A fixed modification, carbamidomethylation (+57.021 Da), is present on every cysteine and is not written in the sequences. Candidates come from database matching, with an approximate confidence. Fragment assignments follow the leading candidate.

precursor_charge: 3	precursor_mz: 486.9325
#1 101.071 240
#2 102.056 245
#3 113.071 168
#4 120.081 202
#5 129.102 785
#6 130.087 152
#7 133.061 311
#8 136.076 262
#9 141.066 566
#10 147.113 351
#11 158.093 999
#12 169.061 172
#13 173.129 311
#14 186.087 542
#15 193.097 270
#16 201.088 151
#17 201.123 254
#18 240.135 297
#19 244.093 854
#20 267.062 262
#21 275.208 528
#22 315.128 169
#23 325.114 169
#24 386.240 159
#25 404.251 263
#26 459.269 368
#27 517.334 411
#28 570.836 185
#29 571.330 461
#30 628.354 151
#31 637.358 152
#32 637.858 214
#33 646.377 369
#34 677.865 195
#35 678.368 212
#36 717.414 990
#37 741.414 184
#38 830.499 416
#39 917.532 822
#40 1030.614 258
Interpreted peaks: 158.09 (a2) | 717.41 (y6) | 244.09 (int DQ) | 917.53 (y8) | 129.10 (y1-H2O) | 186.09 (b2) | 275.21 (y2) | 571.33 (y10-NH3++) | 830.50 (y7) | 517.33 (y4) | 646.38 (y5) | 459.27 (y8++) | 147.11 (y1) | 173.13 (int LS-CO) | 404.25 (y3) | 1030.61 (y9) | 201.12 (int LS) | 102.06 (imm E) | 101.07 (imm Q) | 637.86 (y11++ iso1) | 570.84 (y10-H2O++) | 169.06 (b2-NH3) | 315.13 (int ADQ) | 386.24 (y3-H2O) | 130.09 (y1-NH3) | 637.36 (y11++) | 201.09 (int AE)
Peptide candidates: {"NADQLSLAEIEKK": "99%"}
Modifications: none
Elemental formula: C62H107N17O23
Error: +2.1 ppm
Matched intensity: 77%
Bond coverage: 10 of 12
Protein match: Dihydrolipoyllysine-residue succinyltransferase component of 2-oxoglutarate dehydrogenase complex (sucB, A0AAW9D1H6)
Residues: 287-299
Neutral mass: 1457.776 Da
Stretches of unproven order: N1-A2, D3-Q4

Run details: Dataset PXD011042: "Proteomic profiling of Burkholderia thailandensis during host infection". The study's record names Homo sapiens and Burkholderia thailandensis. Recorded for this sample: extract: total lysate (input); fraction: gel band 10. Proteins were proteolysed with trypsin. The measurements were made on Q Exactive.